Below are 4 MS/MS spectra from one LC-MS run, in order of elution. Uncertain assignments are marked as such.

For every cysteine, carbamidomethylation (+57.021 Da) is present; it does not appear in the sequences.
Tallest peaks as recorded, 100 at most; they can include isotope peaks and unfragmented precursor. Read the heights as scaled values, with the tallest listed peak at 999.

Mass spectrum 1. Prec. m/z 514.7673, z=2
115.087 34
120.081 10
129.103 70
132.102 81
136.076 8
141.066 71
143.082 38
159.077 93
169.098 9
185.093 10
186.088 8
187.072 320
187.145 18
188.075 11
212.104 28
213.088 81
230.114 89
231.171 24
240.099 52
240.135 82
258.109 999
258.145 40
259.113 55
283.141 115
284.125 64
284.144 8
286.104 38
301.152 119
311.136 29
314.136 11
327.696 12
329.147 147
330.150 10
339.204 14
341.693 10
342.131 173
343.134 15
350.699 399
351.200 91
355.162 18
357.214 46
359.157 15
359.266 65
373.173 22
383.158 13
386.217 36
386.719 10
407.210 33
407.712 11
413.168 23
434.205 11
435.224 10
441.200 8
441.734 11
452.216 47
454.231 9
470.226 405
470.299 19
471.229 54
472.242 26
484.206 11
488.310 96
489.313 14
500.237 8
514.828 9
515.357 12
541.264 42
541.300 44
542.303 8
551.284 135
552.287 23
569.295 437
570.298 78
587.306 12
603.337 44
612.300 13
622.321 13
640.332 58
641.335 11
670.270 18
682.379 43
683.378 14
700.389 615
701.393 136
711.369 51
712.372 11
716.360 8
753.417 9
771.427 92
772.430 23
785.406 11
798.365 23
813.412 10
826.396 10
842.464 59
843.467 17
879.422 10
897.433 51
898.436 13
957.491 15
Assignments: 115.087 int. AA-CO, 132.102 y1, 143.082 int. AA, 159.077 a2, 169.098 int. AP, 185.093 int. PD-CO, 187.072 b2, 188.075 b2 13C, 213.088 int. PD, 230.114 a3, 231.171 y2, 240.099 b3-H2O, 240.135 int. AAP, 258.109 b3, 258.145 int. EK, 259.113 b3 13C, 284.125 int. APD, 301.152 a4, 311.136 b4-H2O, 329.147 b4, 330.150 b4 13C, 339.204 int. EKV-H2O, 341.693 y6-H2O^2, 342.131 int. PDE, 343.134 int. PDE 13C, 350.699 y6^2, 351.200 y6^2 13C, 355.162 int. DAAP, 357.214 int. EKV, 359.266 y3, 373.173 int. DEK, 386.217 y7^2, 386.719 y7^2 13C, 413.168 int. APDE, 470.226 int. PDEK, 470.299 y4-H2O, 471.229 int. PDEK 13C, 472.242 int. DEKV, 488.310 y4, 489.313 y4 13C, 569.295 int. PDEKV, 570.298 int. PDEKV 13C, 603.337 y5, 670.270 b7, 682.379 y6-H2O, 683.378 y6-H2O 13C, 700.389 y6, 701.393 y6 13C, 753.417 y7-H2O, 771.427 y7, 772.430 y7 13C, 798.365 b8, 842.464 y8, 843.467 y8 13C, 879.422 b9-H2O, 897.433 b9, 898.436 b9 13C, 957.491 y9
Suggested sequence: ADAAPDEKVL
Estimated confidence: secure, 99%
Formula: C44H73N11O17
Precursor mass error: +1.4 ppm
Explained intensity: 84%
Bond coverage: 9 of 9
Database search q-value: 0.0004
Termini: one end was not made by the enzyme

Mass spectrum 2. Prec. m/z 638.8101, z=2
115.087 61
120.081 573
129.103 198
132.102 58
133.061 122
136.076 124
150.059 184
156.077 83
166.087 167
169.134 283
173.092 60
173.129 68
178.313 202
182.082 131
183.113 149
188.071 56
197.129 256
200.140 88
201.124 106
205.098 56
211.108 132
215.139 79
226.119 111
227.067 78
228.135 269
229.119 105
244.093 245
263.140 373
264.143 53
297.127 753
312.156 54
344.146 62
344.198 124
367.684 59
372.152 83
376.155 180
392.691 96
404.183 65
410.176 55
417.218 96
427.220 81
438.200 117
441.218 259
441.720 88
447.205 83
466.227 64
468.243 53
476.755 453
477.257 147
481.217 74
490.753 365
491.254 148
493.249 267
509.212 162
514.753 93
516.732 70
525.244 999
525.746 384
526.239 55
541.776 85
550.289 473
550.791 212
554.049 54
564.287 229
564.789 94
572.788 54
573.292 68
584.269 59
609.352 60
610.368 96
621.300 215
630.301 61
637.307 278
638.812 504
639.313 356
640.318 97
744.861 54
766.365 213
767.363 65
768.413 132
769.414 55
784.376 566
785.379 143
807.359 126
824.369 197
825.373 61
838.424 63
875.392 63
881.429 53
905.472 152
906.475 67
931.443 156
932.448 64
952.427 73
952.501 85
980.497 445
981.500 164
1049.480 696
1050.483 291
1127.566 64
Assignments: 120.081 imm(F), 150.059 y1, 227.067 b2-NH3, 244.093 b2, 297.127 y2, 344.198 int. FPV, 372.152 b3, 392.691 b6^2, 441.218 b7^2, 441.720 b7^2 13C, 481.217 a4, 490.753 b8^2, 491.254 b8^2 13C, 493.249 y4, 509.212 b4, 564.287 b9^2, 564.789 b9^2 13C, 572.788 y9-NH3^2, 573.292 y9-NH3^2 13C, 630.301 p-NH3^2, 638.812 p^2, 639.313 p^2 13C, 766.365 b6-H2O, 767.363 b6-H2O 13C, 768.413 y6, 769.414 y6 13C, 784.376 b6, 785.379 b6 13C, 881.429 b7, 905.472 y7, 906.475 y7 13C, 952.501 a8, 980.497 b8, 981.500 b8 13C, 1127.566 b9
Suggested sequence: DQQHKFPVFM
Estimated confidence: secure, 99%
Formula: C59H85N15O15S
Precursor mass error: -1.1 ppm
Explained intensity: 41%
Bond coverage: 7 of 9
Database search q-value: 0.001
Termini: one end was not made by the enzyme

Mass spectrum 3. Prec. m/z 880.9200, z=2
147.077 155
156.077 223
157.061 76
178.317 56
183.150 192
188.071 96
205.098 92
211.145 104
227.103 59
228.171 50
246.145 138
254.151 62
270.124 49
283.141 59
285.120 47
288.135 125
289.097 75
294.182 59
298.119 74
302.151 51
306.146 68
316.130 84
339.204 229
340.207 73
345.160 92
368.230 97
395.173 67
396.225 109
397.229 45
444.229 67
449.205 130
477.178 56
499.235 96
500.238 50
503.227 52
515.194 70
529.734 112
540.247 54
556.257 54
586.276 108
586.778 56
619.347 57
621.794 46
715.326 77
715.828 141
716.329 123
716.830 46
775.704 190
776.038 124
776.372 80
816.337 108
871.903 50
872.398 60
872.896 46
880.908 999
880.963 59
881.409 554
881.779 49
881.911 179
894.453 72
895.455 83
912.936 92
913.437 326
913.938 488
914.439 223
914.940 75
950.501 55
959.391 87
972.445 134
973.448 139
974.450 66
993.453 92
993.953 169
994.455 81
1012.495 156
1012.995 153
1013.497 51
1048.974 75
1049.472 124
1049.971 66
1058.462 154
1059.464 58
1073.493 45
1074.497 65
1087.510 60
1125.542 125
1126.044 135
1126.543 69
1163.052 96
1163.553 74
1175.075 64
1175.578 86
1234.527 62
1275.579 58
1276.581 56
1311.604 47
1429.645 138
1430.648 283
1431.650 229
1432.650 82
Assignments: 147.077 y1, 246.145 y2, 477.178 b4, 959.391 b9, 1058.462 b10, 1059.464 b10 13C
Suggested sequence: CSTQPDGNVVIACLVQ
Estimated confidence: probable, 90%
Formula: C72H121N21O26S2
Precursor mass error: +1.2 ppm
Explained intensity: 6%
Bond coverage: 5 of 15
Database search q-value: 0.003
Termini: one end was not made by the enzyme

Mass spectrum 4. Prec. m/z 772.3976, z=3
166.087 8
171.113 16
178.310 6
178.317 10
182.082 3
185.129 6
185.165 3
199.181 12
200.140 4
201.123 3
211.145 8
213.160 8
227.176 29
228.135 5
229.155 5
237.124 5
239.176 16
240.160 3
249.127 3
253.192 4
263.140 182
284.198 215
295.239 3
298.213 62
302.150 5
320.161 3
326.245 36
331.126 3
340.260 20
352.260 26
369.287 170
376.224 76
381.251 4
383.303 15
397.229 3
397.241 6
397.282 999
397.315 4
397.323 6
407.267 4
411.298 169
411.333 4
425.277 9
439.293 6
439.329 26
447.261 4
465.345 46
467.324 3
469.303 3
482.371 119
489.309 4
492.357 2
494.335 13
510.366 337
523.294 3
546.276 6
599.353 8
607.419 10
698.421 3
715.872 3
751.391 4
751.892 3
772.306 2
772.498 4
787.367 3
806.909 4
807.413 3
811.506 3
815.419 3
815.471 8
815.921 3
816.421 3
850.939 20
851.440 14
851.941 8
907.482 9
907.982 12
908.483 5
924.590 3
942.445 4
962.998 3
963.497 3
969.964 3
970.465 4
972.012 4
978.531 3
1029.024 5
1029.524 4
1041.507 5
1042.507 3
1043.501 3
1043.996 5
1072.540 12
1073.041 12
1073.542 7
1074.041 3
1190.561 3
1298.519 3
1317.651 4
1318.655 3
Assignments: 171.113 b2, 715.872 y12^2, 751.391 y13^2, 751.892 y13^2 13C, 806.909 y14-NH3^2, 807.413 y14-NH3^2 13C, 815.419 y14^2, 815.471 y7, 815.921 y14^2 13C, 816.421 y14^2 13C2, 850.939 y15^2, 851.440 y15^2 13C, 851.941 y15^2 13C2, 907.482 y16^2, 907.982 y16^2 13C, 908.483 y16^2 13C2, 962.998 y17-NH3^2, 963.497 y17-NH3^2 13C, 978.531 y8, 1029.024 y18^2, 1029.524 y18^2 13C, 1072.540 y19^2, 1073.041 y19^2 13C, 1073.542 y19^2 13C2, 1074.041 y19^2 13C3, 1317.651 y11, 1318.655 y11 13C
Suggested sequence: GLSDQLAQAISDHYPVEVMLK via the M+1 peak
Estimated confidence: uncertain, 60%
Alternatives: LLGPLDVHAGSYQIEILASDM[+15.9949]G [outside chance, 5%]; anything else [outside chance, 35%]
Another sequence also explains some of the peaks.

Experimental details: Source organism: Homo sapiens. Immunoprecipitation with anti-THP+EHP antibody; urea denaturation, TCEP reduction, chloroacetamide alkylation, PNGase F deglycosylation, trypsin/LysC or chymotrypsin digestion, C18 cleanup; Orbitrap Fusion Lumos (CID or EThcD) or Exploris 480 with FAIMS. Experimental condition: method: Orbitrap Fusion Lumos, chymotrypsin digest, EThcD. The enzyme used for digestion was chymotrypsin. Frag. method: HCD.